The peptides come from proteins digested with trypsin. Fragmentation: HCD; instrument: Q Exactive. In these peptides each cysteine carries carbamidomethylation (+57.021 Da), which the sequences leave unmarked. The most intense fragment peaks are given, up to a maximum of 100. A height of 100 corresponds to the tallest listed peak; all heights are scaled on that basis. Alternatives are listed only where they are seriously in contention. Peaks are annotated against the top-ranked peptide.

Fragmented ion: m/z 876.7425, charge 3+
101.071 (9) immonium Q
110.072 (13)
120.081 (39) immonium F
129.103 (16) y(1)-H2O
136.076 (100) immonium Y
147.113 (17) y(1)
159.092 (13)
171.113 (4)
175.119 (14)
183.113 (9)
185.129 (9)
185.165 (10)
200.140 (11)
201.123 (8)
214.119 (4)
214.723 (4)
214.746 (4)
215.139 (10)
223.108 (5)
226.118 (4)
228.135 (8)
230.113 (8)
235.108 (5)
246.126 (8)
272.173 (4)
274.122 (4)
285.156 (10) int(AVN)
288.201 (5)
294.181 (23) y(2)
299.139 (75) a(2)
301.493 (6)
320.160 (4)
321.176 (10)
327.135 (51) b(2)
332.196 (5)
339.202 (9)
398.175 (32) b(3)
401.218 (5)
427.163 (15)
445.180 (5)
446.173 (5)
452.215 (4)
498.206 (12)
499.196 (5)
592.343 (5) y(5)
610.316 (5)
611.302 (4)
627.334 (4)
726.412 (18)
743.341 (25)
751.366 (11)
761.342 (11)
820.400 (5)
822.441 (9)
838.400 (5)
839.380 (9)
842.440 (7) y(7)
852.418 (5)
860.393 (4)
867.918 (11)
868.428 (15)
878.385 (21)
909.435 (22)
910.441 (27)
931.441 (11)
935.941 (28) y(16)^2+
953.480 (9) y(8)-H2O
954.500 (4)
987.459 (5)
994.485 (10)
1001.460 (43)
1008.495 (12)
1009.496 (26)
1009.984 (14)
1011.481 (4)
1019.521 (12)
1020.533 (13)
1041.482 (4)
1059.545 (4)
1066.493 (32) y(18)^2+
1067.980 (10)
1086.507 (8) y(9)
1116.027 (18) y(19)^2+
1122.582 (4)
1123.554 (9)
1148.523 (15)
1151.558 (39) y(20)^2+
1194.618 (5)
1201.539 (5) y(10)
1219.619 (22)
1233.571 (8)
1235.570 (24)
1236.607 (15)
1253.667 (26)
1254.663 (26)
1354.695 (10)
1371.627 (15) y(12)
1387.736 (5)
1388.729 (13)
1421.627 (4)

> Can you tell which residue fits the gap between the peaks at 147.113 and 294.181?
With a residue mass of 147.068, phenylalanine (F) matches the gap of 147.068.

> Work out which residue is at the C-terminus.
Lysine [K].

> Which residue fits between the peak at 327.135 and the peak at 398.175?
Gap 71.040: alanine (A), residue mass 71.037.

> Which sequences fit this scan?
1. YYAVNFPMRDGIDDESYGQIFK 99%

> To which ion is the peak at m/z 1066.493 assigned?
It is y(18)^2+ at m/z 1066.493: the last 18 residues (NFPMRDGIDDESYGQIFK), charge 2+.

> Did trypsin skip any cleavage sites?
It contains 1, located after R9.

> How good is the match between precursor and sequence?
The deviation from the calculated m/z of 876.7407 is +2.1 ppm.